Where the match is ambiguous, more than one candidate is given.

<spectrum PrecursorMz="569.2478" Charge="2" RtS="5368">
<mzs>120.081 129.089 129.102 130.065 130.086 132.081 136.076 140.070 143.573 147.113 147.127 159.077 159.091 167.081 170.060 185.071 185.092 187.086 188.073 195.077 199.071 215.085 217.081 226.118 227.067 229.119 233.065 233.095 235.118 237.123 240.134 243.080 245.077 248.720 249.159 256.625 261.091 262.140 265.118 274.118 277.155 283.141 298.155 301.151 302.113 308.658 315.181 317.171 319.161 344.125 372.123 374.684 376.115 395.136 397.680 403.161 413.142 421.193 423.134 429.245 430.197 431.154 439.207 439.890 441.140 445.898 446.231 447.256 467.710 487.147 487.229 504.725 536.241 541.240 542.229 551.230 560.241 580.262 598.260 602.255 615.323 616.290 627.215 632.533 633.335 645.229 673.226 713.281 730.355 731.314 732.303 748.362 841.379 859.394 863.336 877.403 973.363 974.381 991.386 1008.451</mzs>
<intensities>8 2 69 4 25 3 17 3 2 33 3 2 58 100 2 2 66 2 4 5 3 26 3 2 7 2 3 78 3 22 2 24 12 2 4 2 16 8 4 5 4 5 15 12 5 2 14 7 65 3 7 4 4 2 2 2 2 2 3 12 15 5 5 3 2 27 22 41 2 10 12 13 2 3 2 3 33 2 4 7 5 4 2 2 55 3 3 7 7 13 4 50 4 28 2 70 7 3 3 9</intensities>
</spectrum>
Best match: EMEDWKGDK (99%)
Modified residues: none
Chemical formula: C48H72N12O18S
Theoretical neutral mass: 1136.4808 Da
Bonds covered: 8 of 8
Protein: Fibrinogen beta chain (FGB, P02675)
Species: Homo sapiens
Observed mass: 1136.481 Da
Residues whose order the peaks leave open: none
Peak labels: 129.102: y1-H2O; 130.086: y1-NH3; 147.113: y1; 159.091: Imm-W; 217.081: internal ED-CO; 227.067: internal ED-H2O; 233.095: a2; 243.080: b2-H2O; 245.077: internal ED; 261.091: b2; 262.140: y2; 274.118: internal DW-CO; 301.151: y3-H2O; 302.113: internal DW; 308.658: y5-NH3²⁺; 315.181: internal WK; 317.171: y5²⁺; 319.161: y3; 372.123: b3-H2O; 374.684: y6²⁺; 376.115: internal MED; 413.142: internal EDW-H2O; 429.245: y4-H2O; 430.197: y7-H2O²⁺; 431.154: internal EDW; 439.207: y7²⁺; 447.256: y4; 487.147: b4-H2O; 487.229: internal DWKG; 504.725: y8²⁺; 560.241: prec-H2O²⁺; 615.323: y5-H2O; 633.335: y5; 673.226: b5-H2O; 730.355: y6-H2O; 748.362: y6; 859.394: y7-H2O; 877.403: y7; 973.363: b8-H2O; 991.386: b8; 1008.451: y8

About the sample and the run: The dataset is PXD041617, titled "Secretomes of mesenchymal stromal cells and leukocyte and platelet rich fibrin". The sample originates from Homo sapiens. Conditions of this sample: material: L-PRF conditioned medium; extract: conditioned medium, 3 kDa ultrafiltration. Protease: trypsin. Which instrument and fragmentation? LTQ Orbitrap Elite and HCD.